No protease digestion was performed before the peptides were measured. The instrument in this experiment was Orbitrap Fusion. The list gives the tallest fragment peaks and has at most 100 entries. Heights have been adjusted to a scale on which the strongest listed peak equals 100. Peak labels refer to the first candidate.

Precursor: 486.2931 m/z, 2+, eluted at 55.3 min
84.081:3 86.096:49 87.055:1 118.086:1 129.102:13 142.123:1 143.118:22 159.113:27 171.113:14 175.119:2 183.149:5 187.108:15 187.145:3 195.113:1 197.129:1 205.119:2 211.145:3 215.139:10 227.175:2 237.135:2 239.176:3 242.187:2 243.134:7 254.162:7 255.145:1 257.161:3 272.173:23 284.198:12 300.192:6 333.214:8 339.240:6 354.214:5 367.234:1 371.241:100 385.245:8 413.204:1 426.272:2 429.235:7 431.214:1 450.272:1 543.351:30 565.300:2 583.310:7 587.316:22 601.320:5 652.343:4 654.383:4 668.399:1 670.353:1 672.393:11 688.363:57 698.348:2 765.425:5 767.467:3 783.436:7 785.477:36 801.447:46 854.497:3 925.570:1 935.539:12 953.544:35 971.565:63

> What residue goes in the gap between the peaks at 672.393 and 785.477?
The two peaks differ by 113.084; this matches leucine or isoleucine (L/I), residue mass 113.084.

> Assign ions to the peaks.
y1 at 118.09, y2 at 205.12, y3 at 333.21, y5 at 543.35, y6 at 672.39, y7 at 785.48, b2 at 187.11, b3 at 300.19, b4 at 429.24, b7 at 767.47, b8 at 854.50, y4-17^2 at 215.14, y6-18 at 654.38, a2 at 159.11, int(PIK) at 339.24, int(PIKS) at 426.27, K-17 immonium at 84.08, L/I immonium at 86.10

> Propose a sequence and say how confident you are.
1) SVLEPIKSV, 99%